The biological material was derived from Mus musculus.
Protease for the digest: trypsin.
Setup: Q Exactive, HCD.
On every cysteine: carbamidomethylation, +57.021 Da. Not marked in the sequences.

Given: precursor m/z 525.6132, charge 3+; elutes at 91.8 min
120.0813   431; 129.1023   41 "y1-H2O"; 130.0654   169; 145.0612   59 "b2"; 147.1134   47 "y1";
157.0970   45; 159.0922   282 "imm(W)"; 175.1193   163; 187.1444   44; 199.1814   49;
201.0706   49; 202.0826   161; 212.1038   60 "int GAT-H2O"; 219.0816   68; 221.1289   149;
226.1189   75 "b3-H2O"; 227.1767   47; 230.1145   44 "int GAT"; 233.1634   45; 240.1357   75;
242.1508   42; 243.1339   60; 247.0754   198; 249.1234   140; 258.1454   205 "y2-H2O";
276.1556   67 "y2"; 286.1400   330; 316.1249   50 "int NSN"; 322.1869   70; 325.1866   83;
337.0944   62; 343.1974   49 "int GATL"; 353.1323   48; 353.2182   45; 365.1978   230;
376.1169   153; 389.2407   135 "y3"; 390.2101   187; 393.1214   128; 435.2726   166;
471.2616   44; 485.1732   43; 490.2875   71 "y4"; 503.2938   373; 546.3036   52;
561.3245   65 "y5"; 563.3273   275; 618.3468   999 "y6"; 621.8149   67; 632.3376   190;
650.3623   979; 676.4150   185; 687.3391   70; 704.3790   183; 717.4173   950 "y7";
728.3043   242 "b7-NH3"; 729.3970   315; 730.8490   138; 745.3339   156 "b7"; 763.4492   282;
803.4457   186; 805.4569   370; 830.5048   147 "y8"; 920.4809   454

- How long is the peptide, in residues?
  The peptide is 15 residues long.

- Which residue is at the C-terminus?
  Lysine, K.

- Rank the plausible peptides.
  GSVNSNWIVGATLEK
Confidence: very strong, 99%
Further peaks fit a co-eluting peptide: GDLLFLTNR, charge 2, m/z 524.80; its peaks: y1 175.1193, b3 286.1400, y3 390.2101, y4 503.2938, y5 650.3623, y6 763.4492